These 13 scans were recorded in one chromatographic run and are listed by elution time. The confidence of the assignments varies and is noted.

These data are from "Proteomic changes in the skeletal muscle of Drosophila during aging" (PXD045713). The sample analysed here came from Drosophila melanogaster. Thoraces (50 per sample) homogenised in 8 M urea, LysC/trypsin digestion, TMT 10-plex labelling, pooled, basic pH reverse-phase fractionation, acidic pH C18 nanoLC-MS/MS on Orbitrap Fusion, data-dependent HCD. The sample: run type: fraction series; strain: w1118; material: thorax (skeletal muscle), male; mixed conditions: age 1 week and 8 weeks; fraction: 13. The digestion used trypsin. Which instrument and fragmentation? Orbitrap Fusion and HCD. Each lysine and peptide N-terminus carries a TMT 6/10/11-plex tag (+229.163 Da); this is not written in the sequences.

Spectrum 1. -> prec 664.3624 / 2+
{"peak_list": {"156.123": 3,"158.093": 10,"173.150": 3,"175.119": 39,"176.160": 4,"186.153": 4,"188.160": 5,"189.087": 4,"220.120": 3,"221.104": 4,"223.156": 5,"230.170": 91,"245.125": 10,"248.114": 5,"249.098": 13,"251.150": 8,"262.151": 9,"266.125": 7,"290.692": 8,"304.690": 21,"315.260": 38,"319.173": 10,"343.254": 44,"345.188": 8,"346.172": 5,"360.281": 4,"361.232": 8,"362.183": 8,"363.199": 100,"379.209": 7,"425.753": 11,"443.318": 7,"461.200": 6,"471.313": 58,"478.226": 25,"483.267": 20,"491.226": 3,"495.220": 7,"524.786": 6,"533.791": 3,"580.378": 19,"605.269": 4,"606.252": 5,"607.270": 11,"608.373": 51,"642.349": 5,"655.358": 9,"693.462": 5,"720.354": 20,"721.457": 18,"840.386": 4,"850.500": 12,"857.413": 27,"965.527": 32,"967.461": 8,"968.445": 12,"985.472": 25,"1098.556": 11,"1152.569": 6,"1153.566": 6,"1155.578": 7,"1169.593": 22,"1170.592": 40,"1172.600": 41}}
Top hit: IQHLEDTSR
Estimated probability: 0.99
Formula: C53[13C]4H95N16[15N]O19; Error: +0.6 ppm; Explained intensity: 76%; Order not fixed by the main ion series: none
Peak identities: y1 175.119 | y2 262.151 | y3 363.199 | y4 478.226 | y5 607.270 | y6 720.354 | y7 857.413 | y8 985.472 | b1 343.254 | b2 471.313 | b3 608.373 | b4 721.457 | b4(2+) 361.232 | b5 850.500 | b5(2+) 425.753 | b6 965.527 | b6(2+) 483.267 | b7(2+) 533.791 | y1-NH3 158.093 | y2-NH3 245.125 | y3-H2O 345.188 | y3-NH3 346.172 | y4-NH3 461.200 | y7-NH3 840.386 | y8-H2O 967.461 | y8-NH3 968.445 | b7-H2O(2+) 524.786 | a1 315.260 | a2 443.318 | a3 580.378 | a4 693.462 | parent-H2O(2+) 655.358 | internal TS 189.087 | internal HL-CO 223.156 | internal HL 251.150 | internal QH 266.125 | internal QHL 379.209 | internal HLED 495.220 | cleaved tag 230.170

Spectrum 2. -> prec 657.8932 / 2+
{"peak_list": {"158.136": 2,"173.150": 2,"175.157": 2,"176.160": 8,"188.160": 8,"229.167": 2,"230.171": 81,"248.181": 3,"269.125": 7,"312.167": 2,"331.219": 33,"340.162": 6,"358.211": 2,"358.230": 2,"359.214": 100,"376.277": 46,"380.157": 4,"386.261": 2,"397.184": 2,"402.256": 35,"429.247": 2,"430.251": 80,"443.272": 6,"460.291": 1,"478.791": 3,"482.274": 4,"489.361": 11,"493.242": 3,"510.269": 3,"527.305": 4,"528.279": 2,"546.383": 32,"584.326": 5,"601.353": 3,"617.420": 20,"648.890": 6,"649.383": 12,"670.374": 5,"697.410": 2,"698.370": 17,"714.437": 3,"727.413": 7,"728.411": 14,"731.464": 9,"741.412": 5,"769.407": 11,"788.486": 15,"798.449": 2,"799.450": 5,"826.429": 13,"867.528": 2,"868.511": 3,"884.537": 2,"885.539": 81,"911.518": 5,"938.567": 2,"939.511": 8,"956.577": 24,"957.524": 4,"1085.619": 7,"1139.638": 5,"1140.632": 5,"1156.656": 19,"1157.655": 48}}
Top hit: EAPGNAGLK
Estimated probability: 0.99
Formula: C52[13C]8H101N13[15N]2O17; Error: +0.7 ppm; Explained intensity: 80%; Order not fixed by the main ion series: none
Peak identities: y1 376.277 | y2 489.361 | y3 546.383 | y4 617.420 | y5 731.464 | y6 788.486 | y7 885.539 | y7(2+) 443.272 | y8 956.577 | y8(2+) 478.791 | b1 359.214 | b2 430.251 | b3 527.305 | b4 584.326 | b5 698.370 | b6 769.407 | b7 826.429 | b8 939.511 | y5-NH3 714.437 | y7-NH3 868.511 | a1 331.219 | a2 402.256 | a5 670.374 | a6 741.412 | a8 911.518 | parent-H2O(2+) 648.890 | parent-NH3(2+) 649.383 | internal PGN 269.125 | internal APGN 340.162 | internal PGNAG 397.184 | internal PGNAGL 510.269 | cleaved tag 230.171

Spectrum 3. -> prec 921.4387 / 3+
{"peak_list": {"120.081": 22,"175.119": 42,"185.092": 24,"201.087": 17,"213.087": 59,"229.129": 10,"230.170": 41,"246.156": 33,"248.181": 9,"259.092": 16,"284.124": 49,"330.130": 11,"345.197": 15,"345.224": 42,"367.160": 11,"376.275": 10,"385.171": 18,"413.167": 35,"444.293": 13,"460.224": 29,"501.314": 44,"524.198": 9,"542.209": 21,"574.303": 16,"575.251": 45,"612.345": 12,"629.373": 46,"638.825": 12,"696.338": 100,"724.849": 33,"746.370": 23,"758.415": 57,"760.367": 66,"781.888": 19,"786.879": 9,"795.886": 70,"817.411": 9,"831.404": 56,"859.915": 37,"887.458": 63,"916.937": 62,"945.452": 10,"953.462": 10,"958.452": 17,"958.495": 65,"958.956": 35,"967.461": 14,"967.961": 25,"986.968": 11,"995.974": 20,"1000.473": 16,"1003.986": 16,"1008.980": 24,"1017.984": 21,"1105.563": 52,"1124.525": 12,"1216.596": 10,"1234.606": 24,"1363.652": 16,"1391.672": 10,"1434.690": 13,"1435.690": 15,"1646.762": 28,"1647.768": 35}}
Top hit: ENGAAAGNTTPDAEEFAEEQGVVAR
Estimated probability: 0.99
Formula: C112[13C]4H181N32[15N]O45; Error: -1.9 ppm; Explained intensity: 45%; Order not fixed by the main ion series: E1-T10, P11-D12
Peak identities: y1 175.119 | y2 246.156 | y3 345.224 | y4 444.293 | y5 501.314 | y6 629.373 | y7 758.415 | y8 887.458 | y9 958.495 | y10 1105.563 | y11 1234.606 | y12 1363.652 | y13 1434.690 | y15 1646.762 | y2-NH3 229.129 | y6-NH3 612.345 | y11-H2O 1216.596 | internal PDA 284.124 | internal AEE 330.130 | internal TPDA 385.171 | internal PDAE 413.167 | internal PDAEE 542.209 | immonium F 120.081 | cleaved tag 230.170 | y13 M+1 1435.690 | y15 M+1 1647.768

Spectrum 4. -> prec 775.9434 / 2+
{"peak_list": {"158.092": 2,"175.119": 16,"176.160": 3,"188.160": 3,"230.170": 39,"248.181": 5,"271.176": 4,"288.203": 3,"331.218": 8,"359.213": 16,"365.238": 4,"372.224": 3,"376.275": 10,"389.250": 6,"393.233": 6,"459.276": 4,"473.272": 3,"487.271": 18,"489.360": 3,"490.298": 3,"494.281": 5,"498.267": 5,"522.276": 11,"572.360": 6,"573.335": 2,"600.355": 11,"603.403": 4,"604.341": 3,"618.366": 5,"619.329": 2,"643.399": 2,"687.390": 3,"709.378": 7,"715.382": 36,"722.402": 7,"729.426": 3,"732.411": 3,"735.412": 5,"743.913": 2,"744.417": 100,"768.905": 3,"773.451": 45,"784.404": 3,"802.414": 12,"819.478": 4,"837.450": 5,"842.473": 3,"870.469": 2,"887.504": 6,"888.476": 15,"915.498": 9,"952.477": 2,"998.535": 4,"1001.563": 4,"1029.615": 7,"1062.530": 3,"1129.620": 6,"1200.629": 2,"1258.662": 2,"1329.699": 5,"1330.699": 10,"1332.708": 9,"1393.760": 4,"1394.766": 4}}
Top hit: YISEPENLK
Estimated probability: 0.70
Peak identities: y1 376.275 | y2 489.360 | y3 603.403 | b1 393.233 | b7 1062.530 | a1 365.238 | cleaved tag 230.170

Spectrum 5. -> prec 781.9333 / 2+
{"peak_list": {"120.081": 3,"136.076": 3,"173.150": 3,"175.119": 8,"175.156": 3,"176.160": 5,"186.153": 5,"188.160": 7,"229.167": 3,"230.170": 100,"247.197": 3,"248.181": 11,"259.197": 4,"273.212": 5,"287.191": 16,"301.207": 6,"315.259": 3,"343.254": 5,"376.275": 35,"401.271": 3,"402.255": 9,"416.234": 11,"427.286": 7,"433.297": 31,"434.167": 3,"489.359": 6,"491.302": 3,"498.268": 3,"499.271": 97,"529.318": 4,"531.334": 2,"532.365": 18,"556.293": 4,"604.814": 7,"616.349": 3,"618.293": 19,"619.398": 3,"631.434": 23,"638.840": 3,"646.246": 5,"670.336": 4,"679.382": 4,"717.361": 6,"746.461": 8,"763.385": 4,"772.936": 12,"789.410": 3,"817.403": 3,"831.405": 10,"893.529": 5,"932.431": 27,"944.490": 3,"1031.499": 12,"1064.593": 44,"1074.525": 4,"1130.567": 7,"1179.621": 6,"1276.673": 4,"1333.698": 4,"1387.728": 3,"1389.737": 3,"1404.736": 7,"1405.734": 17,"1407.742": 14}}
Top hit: GPDGNFDVVGK
Estimated probability: 0.99
Formula: C64[13C]8H113N15[15N]2O21; Error: +0.9 ppm; Explained intensity: 66%; Order not fixed by the main ion series: none
Peak identities: y1 376.275 | y2 433.297 | y3 532.365 | y4 631.434 | y5 746.461 | y6 893.529 | y8 1064.593 | y9 1179.621 | y10 1276.673 | y10(2+) 638.840 | b1 287.191 | b3 499.271 | b4 556.293 | b5 670.336 | b6 817.403 | b7 932.431 | b8 1031.499 | b9 1130.567 | a1 259.197 | a6 789.410 | internal DGNF 434.167 | internal PDGNFD 646.246 | immonium F 120.081 | cleaved tag 230.170

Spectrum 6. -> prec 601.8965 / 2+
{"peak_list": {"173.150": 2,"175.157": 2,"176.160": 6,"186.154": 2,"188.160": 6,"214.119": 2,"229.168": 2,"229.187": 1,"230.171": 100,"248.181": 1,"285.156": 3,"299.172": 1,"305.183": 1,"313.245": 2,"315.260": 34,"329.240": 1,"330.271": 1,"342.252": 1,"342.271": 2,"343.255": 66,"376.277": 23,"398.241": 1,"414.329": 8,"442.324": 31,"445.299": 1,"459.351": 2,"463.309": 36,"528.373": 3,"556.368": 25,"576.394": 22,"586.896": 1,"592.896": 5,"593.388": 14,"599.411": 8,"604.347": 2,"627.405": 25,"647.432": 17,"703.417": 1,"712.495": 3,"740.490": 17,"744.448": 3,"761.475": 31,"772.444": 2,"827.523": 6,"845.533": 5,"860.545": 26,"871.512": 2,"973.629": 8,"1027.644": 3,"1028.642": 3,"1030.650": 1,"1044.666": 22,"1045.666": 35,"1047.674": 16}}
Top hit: LVNALSK
Estimated probability: 0.85
Lower-ranked matches: LVNAISK (0.10)
Formula: C49[13C]8H101N11[15N]2O14; Error: -1.3 ppm; Explained intensity: 79%; Order not fixed by the main ion series: none
Peak identities (first sequence): y1 376.277 | y2 463.309 | y3 576.394 | y4 647.432 | y5 761.475 | y6 860.545 | b1 343.255 | b2 442.324 | b3 556.368 | b4 627.405 | b5 740.490 | b6 827.523 | y2-H2O 445.299 | y5-NH3 744.448 | a1 315.260 | a2 414.329 | a3 528.373 | a4 599.411 | a5 712.495 | parent-H2O(2+) 592.896 | parent-NH3(2+) 593.388 | internal VN 214.119 | internal VNA 285.156 | internal NAL 299.172 | internal VNAL 398.241 | cleaved tag 230.171

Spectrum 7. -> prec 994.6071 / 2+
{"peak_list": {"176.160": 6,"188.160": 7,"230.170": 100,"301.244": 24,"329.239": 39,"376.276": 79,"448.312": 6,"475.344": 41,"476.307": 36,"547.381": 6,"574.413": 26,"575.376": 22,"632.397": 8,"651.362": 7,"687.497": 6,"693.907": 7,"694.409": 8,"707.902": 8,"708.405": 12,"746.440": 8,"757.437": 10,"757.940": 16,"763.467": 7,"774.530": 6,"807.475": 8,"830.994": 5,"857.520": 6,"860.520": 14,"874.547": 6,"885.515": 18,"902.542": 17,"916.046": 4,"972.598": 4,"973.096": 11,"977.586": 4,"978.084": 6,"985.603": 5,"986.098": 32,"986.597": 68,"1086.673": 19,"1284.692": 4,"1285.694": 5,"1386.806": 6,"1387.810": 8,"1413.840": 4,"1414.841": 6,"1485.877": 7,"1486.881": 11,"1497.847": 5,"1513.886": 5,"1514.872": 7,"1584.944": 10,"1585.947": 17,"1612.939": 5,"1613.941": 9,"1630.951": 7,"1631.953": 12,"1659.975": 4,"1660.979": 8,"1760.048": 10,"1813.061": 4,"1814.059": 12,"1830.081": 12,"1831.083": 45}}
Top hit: VFVGNRPTNSIVVK
Estimated probability: 0.99
Formula: C85[13C]8H156N22[15N]2O23; Error: +0.6 ppm; Explained intensity: 74%; Order not fixed by the main ion series: P7-N9
Peak identities: y1 376.276 | y2 475.344 | y3 574.413 | y4 687.497 | y5 774.530 | y8 1086.673 | y11 1413.840 | y13 1659.975 | b1 329.239 | b2 476.307 | b3 575.376 | b4 632.397 | b5 746.440 | b6 902.542 | b10(2+) 651.362 | b11(2+) 707.902 | b12(2+) 757.437 | b13 1612.939 | y7-NH3 972.598 | b6-NH3 885.515 | b10-NH3 1284.692 | a1 301.244 | a2 448.312 | a3 547.381 | a6 874.547 | a13 1584.944 | parent-H2O(2+) 985.603 | parent-NH3(2+) 986.098 | cleaved tag 230.170 | b11(2+) M+1 708.405 | b12(2+) M+1 757.940 | parent-NH3(2+) M+1 986.597 | b10-NH3 M+1 1285.694 | y11 M+1 1414.841 | a13 M+1 1585.947 | b13 M+1 1613.941 | y13 M+1 1660.979

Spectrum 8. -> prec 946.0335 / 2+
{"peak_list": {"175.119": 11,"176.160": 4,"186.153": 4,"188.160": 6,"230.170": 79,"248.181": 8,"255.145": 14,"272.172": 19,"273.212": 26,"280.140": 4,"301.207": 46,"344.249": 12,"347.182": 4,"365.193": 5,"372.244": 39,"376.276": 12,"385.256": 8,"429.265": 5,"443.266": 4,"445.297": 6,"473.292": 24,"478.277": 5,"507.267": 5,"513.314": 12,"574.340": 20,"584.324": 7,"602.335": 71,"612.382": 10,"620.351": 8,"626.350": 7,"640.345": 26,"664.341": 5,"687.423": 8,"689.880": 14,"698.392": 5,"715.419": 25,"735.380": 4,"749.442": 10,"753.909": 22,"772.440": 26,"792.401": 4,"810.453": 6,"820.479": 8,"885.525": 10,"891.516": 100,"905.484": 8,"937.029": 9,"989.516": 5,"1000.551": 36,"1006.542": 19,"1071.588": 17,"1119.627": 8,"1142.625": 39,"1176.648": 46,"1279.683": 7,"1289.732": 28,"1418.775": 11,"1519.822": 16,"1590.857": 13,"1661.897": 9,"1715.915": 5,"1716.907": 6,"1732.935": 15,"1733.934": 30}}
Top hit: AATEIGIDAAHVQLPR
Estimated probability: 0.99
Formula: C80[13C]4H140N23[15N]O25; Error: -0.1 ppm; Explained intensity: 85%; Order not fixed by the main ion series: none
Peak identities: y1 175.119 | y2 272.172 | y3 385.256 | y4 513.314 | y5 612.382 | y6 749.442 | y7 820.479 | y8 891.516 | y9 1006.542 | y10 1119.627 | y11 1176.648 | y12 1289.732 | y13 1418.775 | y14 1519.822 | y15 1590.857 | b1 301.207 | b2 372.244 | b3 473.292 | b4 602.335 | b5 715.419 | b6 772.440 | b7 885.525 | b8 1000.551 | b9 1071.588 | b10 1142.625 | b11 1279.683 | b11(2+) 640.345 | b12(2+) 689.880 | b13(2+) 753.909 | b14(2+) 810.453 | y2-NH3 255.145 | y9-NH3 989.516 | b4-H2O 584.324 | a1 273.212 | a2 344.249 | a3 445.297 | a4 574.340 | a5 687.423 | parent-H2O(2+) 937.029 | internal AAH 280.140 | internal HVQ 365.193 | internal HVQL 478.277 | cleaved tag 230.170

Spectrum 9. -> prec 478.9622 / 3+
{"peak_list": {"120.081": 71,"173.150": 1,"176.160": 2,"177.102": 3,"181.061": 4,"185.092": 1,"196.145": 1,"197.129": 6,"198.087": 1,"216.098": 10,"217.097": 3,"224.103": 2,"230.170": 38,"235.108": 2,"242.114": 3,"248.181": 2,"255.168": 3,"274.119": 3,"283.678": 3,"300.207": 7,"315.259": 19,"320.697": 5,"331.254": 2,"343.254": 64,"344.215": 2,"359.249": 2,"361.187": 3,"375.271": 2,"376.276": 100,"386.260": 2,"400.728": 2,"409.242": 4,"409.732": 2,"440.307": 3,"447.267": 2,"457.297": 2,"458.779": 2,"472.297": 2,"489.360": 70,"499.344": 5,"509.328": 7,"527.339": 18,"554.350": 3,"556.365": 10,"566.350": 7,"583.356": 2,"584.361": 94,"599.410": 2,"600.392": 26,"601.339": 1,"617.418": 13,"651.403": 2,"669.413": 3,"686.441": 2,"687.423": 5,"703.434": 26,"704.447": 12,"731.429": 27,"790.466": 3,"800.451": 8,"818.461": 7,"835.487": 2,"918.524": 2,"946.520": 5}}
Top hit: LPSGFSQLK
Estimated probability: 0.99
Formula: C61[13C]8H113N13[15N]2O17; Error: -0.0 ppm; Explained intensity: 90%; Order not fixed by the main ion series: none
Peak identities: y1 376.276 | y2 489.360 | y3 617.418 | y4 704.447 | b1 343.254 | b2 440.307 | b3 527.339 | b4 584.361 | b5 731.429 | b6 818.461 | b7 946.520 | y1-NH3 359.249 | y3-H2O 599.410 | y3-NH3 600.392 | y4-H2O 686.441 | y4-NH3 687.423 | y4-NH3(2+) 344.215 | b3-H2O 509.328 | b4-H2O 566.350 | b6-H2O 800.451 | a1 315.259 | a3 499.344 | a4 556.365 | a5 703.434 | a6 790.466 | a7 918.524 | internal PS 185.092 | internal SQ-H2O 198.087 | internal SQ 216.098 | internal FS-H2O 217.097 | internal PSG-H2O 224.103 | internal FS 235.108 | internal PSG 242.114 | immonium F 120.081 | cleaved tag 230.170

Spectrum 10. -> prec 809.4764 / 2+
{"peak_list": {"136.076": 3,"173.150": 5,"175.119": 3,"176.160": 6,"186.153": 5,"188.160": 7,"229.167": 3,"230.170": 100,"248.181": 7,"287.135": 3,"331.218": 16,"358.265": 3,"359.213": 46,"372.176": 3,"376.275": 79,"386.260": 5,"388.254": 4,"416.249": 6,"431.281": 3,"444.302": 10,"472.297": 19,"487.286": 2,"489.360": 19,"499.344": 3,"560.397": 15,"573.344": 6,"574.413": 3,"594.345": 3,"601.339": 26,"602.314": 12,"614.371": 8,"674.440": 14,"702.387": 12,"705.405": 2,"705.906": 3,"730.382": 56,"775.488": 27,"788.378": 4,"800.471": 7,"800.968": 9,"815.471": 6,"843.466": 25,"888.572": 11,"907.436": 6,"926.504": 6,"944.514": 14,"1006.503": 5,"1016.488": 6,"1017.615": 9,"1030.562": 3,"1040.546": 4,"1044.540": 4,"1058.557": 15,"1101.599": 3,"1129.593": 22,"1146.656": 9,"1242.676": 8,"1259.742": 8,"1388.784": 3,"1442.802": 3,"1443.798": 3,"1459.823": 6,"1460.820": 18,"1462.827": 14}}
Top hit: EIEEITNAIK
Estimated probability: 0.99
Formula: C66[13C]8H126N14[15N]2O23; Error: -0.5 ppm; Explained intensity: 79%; Order not fixed by the main ion series: none
Peak identities: y1 376.275 | y2 489.360 | y3 560.397 | y4 674.440 | y5 775.488 | y6 888.572 | y7 1017.615 | y8 1146.656 | y9 1259.742 | b1 359.213 | b2 472.297 | b3 601.339 | b4 730.382 | b5 843.466 | b6 944.514 | b7 1058.557 | b8 1129.593 | b9 1242.676 | y1-H2O 358.265 | b6-H2O 926.504 | b7-H2O 1040.546 | a1 331.218 | a2 444.302 | a3 573.344 | a4 702.387 | a5 815.471 | a7 1030.562 | a8 1101.599 | parent-H2O(2+) 800.471 | parent-NH3(2+) 800.968 | internal TNA 287.135 | internal IEE 372.176 | cleaved tag 230.170

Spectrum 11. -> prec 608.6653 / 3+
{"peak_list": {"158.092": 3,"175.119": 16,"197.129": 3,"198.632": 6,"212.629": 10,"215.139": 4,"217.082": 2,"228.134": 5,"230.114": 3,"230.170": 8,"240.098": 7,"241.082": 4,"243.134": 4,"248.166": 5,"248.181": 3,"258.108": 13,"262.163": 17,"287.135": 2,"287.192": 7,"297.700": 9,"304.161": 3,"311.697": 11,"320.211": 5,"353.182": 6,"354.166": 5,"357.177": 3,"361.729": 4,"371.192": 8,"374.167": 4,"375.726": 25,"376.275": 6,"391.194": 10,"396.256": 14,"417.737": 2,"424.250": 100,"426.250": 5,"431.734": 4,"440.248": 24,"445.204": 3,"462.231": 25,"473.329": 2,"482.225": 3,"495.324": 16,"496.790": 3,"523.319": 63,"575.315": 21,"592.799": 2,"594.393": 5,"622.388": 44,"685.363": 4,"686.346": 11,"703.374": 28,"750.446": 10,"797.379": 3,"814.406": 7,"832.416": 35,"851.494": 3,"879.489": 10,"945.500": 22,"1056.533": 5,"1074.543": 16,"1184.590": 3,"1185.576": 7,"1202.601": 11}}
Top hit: GHVVQELEQLASER
Estimated probability: 0.99
Formula: C75[13C]4H131N22[15N]O26; Error: +0.0 ppm; Explained intensity: 91%; Order not fixed by the main ion series: none
Peak identities: y1 175.119 | y2 304.161 | y3 391.194 | y4 462.231 | y5 575.315 | y6 703.374 | y7 832.416 | y8 945.500 | y9 1074.543 | y10 1202.601 | b1 287.192 | b2 424.250 | b2(2+) 212.629 | b3 523.319 | b3(2+) 262.163 | b4 622.388 | b4(2+) 311.697 | b5 750.446 | b5(2+) 375.726 | b6 879.489 | b6(2+) 440.248 | b7(2+) 496.790 | y1-NH3 158.092 | y2-NH3 287.135 | y3-NH3 374.167 | y4-NH3 445.204 | y6-H2O 685.363 | y6-NH3 686.346 | y7-H2O 814.406 | y9-H2O 1056.533 | y10-H2O 1184.590 | y10-NH3 1185.576 | y10-H2O(2+) 592.799 | b6-NH3(2+) 431.734 | a2 396.256 | a3 495.324 | a4 594.393 | a6 851.494 | internal EL-CO 215.139 | internal SE 217.082 | internal VQ 228.134 | internal QE-CO 230.114 | internal QE-H2O 240.098 | internal EL 243.134 | internal QE 258.108 | internal QEL-H2O 353.182 | internal VQE 357.177 | internal QEL 371.192 | cleaved tag 230.170

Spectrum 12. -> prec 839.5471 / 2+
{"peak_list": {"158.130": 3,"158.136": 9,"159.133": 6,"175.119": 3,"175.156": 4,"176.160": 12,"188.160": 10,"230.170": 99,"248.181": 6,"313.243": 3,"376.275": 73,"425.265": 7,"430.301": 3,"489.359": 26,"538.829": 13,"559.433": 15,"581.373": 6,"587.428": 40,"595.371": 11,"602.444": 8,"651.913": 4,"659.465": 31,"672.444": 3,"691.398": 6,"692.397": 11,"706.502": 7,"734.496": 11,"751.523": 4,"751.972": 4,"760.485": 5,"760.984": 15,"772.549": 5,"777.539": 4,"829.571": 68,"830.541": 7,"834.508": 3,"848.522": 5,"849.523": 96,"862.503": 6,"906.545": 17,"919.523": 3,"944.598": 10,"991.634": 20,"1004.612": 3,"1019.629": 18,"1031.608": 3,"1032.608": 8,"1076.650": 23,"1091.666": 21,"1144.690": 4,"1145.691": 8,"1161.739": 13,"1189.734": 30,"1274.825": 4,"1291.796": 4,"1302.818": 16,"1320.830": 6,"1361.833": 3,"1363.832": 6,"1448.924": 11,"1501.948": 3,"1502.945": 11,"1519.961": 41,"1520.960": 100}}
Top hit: KFDGIGLIK
Estimated probability: 0.99
Formula: C71[13C]12H139N14[15N]3O18; Error: -0.1 ppm; Explained intensity: 66%; Order not fixed by the main ion series: none
Peak identities: y1 376.275 | y2 489.359 | y3 602.444 | y4 659.465 | y5 772.549 | y6 829.571 | y7 944.598 | y8 1091.666 | b1 587.428 | b2 734.496 | b3 849.523 | b4 906.545 | b5 1019.629 | b6 1076.650 | b6(2+) 538.829 | b7 1189.734 | b7(2+) 595.371 | b8 1302.818 | b8(2+) 651.913 | a1 559.433 | a2 706.502 | a5 991.634 | a7 1161.739 | a8 1274.825 | parent-H2O(2+) 830.541 | cleaved tag 230.170

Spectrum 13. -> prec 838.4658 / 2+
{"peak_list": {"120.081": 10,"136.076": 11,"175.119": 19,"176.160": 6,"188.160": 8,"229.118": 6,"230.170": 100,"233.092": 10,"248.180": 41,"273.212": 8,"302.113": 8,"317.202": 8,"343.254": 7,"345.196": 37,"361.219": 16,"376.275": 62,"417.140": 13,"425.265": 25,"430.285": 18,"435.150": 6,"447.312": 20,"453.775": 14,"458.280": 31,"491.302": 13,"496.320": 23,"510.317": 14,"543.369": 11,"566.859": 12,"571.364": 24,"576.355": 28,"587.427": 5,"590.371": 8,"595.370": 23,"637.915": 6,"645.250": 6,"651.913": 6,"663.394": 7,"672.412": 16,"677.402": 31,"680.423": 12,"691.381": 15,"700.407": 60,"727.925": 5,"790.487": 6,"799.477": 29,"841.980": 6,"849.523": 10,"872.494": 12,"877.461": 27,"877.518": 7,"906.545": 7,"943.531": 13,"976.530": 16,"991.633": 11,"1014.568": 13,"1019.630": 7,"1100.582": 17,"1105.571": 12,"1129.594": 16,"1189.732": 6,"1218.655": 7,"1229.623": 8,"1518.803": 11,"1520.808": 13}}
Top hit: DLLEVWDEAK
Estimated probability: 0.99
Formula: C71[13C]8H124N14[15N]2O23; Error: -3.8 ppm; Explained intensity: 53%; Order not fixed by the main ion series: none
Peak identities: y1 376.275 | y2 447.312 | y3 576.355 | y4 691.381 | y5 877.461 | y6 976.530 | y7 1105.571 | y8 1218.655 | b1 345.196 | b2 458.280 | b3 571.364 | b4 700.407 | b5 799.477 | b7 1100.582 | b8 1229.623 | a1 317.202 | a2 430.285 | a3 543.369 | a4 672.412 | internal EV 229.118 | internal WD 302.113 | cleaved tag 230.170